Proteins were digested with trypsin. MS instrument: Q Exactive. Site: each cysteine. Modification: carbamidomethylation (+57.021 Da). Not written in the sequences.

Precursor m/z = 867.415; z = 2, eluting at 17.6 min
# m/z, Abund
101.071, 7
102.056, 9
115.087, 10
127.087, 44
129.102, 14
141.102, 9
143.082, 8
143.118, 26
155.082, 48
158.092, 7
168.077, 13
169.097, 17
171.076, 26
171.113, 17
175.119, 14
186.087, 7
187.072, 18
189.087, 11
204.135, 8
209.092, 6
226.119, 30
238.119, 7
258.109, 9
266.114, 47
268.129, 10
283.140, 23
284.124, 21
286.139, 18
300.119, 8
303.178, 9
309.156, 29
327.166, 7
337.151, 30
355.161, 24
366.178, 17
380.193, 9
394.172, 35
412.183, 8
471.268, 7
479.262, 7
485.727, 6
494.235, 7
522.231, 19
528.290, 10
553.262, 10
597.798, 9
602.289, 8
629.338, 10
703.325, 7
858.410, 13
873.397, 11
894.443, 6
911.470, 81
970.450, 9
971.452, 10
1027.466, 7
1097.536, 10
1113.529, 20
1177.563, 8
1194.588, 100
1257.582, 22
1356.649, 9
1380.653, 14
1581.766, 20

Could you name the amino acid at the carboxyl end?
Residue: arginine (R).

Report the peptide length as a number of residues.
Peptide length = 19 residues.

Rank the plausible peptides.
QGPAGEPGEPGQTGPAGAR
Assignment confidence: 99%
Close rivals: nothing close

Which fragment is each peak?
175.119 -> y1, 303.178 -> y3, 471.268 -> y5, 528.290 -> y6, 629.338 -> y7, 911.470 -> y10, 1097.536 -> y12, 1194.588 -> y13, 597.798 -> y13(2+), 1380.653 -> y15, 186.087 -> b2, 283.140 -> b3, 894.443 -> y10-NH3, 1177.563 -> y13-NH3, 168.077 -> b2-H2O, 266.114 -> b3-NH3, 337.151 -> b4-NH3, 394.172 -> b5-NH3, 522.231 -> b6-H2O, 101.071 -> a1, 158.092 -> a2, 858.410 -> precursor-H2O(2+), 127.087 -> int. GP-CO, 141.102 -> int. PA-CO, 155.082 -> int. GP, 169.097 -> int. PA, 187.072 -> int. GE, 226.119 -> int. GPA, 258.109 -> int. AGE, 284.124 -> int. GEP, 327.166 -> int. TGPA, 355.161 -> int. PAGE, 412.183 -> int. EPGQ, 102.056 -> imm E

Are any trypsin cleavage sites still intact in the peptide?
The peptide contains none.

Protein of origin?
Collagen alpha-2(I) chain (COL1A2, P08123), residues 114 to 132.

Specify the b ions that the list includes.
b2 and b3.

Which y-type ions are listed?
y1, y3, y5, y6, y7, y10, y12, y13 and y15.